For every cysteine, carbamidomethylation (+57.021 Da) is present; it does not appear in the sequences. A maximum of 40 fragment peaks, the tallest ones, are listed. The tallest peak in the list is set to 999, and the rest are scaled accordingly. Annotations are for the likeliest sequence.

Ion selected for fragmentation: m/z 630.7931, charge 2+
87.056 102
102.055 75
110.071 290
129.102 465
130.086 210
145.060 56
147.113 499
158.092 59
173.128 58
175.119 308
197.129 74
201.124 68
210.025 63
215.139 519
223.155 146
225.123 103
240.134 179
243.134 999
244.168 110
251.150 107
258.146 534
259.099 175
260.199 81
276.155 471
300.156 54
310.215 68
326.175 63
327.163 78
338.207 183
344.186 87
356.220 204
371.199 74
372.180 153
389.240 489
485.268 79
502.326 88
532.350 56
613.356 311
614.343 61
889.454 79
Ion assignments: y1 (147.11), y2 (276.16), y3 (389.24), b2 (251.15), y1-H2O (129.10), y1-NH3 (130.09), y2-H2O (258.15), a2 (223.16), immonium E (102.06), immonium H (110.07)
Top candidate: HLEEEM(+15.99)SLEK [90%]
PTMs: oxidation on M6 | Formula: C52H85N13O21S | Theoretical neutral mass: 1259.5704 Da | Share of listed intensity explained: 42% | Cleavages seen: 4 of 9 | Residues the ladder does not order: H1-L2, E3-S7

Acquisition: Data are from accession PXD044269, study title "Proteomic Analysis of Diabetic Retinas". Sample from Mus musculus. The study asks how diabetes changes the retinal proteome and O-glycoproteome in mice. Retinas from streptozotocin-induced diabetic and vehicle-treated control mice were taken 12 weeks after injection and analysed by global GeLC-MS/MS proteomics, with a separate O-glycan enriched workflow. Conditions of this sample: strain: C57BL/6J; material: retina; extract: global proteome (no glycan enrichment). Proteolysis was carried out with trypsin. Fragmentation was carried out by HCD, with LTQ Orbitrap Velos as the instrument.